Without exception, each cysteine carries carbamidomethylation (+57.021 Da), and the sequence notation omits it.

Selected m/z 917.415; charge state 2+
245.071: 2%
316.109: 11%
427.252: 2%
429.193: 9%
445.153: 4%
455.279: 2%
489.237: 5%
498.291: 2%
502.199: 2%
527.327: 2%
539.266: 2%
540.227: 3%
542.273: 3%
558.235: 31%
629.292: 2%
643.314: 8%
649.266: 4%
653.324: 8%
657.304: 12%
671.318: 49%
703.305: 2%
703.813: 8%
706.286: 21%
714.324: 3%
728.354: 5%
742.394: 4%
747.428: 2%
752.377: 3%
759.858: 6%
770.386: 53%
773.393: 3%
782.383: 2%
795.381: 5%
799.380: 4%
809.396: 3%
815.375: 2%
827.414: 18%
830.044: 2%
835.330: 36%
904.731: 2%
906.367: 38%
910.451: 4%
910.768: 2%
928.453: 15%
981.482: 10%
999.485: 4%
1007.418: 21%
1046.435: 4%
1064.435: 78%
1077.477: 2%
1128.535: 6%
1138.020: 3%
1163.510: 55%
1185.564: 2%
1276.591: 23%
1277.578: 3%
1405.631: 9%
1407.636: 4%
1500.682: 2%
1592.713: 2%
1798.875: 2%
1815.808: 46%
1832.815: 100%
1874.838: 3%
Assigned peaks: 489.237 -> y4; 649.266 -> y5 +C; 706.286 -> y6 +G; 835.330 -> y7 +E; 906.367 -> y8 +A; 1007.418 -> y9 +T; 1064.435 -> y10 +G; 1163.510 -> y11 +V; 1276.591 -> y12 +I; 1405.631 -> y13 +E; 759.858 -> y14++ +I; 795.381 -> y15++ +A; 245.071 -> b2 +DE; 316.109 -> b3 +A; 429.193 -> b4 +I; 558.235 -> b5 +E; 671.318 -> b6 +I; 770.386 -> b7 +V; 827.414 -> b8 +G; 928.453 -> b9 +T; 999.485 -> b10 +A; 1128.535 -> b11 +E; 1185.564 -> b12 +G; 1046.435 -> y10-H2O; 1500.682 -> y14-H2O; 540.227 -> b5-H2O; 752.377 -> b7-H2O; 809.396 -> b8-H2O; 910.451 -> b9-H2O; 981.482 -> b10-H2O; 742.394 -> a7; 427.252 -> internal AIEI
Candidate: DEAIEIVGTAEGCDQAR
Est. probability: 0.99
Other possibilities: nothing close
Modifications: only the fixed ones
Theoretical neutral mass: 1832.8211 Da
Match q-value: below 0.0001
Source protein: K Homology domain-containing protein (PDIGIT_LOCUS5230, A0A9W4XKT4)
Residues: 1286-1302
Order taken from the database: D1-E2, D14-R17

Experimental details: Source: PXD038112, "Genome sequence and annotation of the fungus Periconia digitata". Sample: Periconia digitata. The sample: strain: Y3 (CNCM I-4278); material: mycelium. For digestion, trypsin was used. Tandem mass spectra were obtained on timsTOF Pro.